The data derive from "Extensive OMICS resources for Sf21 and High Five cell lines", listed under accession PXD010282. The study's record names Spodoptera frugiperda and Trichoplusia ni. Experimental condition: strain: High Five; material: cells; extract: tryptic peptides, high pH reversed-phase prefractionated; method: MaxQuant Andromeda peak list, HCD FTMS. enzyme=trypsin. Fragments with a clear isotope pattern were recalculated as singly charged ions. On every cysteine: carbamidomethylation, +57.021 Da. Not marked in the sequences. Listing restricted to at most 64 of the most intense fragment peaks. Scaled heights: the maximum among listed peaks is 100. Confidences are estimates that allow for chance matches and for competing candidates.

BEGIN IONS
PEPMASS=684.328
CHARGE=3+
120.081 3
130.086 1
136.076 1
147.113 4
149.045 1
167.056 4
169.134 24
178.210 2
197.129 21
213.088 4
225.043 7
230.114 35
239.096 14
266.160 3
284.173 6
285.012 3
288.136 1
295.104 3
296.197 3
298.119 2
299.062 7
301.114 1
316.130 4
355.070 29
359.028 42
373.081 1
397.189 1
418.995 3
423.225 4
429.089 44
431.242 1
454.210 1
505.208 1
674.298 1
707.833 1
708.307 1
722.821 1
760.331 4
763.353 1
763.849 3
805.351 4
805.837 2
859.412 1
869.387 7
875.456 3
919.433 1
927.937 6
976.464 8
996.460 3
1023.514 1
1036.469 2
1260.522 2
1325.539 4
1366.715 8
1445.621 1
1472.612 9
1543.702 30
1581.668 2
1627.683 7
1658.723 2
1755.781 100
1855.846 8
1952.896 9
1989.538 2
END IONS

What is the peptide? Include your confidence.
VPVPDERFDYLCEFHK 99%

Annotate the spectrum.
147.11: y1+ +K, 284.17: y2+ +H, 431.24: y3+ +F, 996.46: y7+, 707.83: y10++ +RFD, 1543.70: y11+ +E, 1658.72: y12+ +D, 1755.78: y13+ +P, 927.94: y14++ +V, 976.46: y15++ +P, 197.13: b2+ +VP, 296.20: b3+ +V, 130.09: y1-NH3+, 266.16: y2-H2O+, 763.35: y11-H2O++, 763.85: y11-NH3++, 869.39: y13-H2O++, 169.13: a2+, 213.09: internal PD, 760.33: internal PDERFD, 120.08: imm. F, 136.08: imm. Y

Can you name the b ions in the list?
b2 and b3.

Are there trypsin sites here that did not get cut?
Missed cleavage count: 1; located after R7.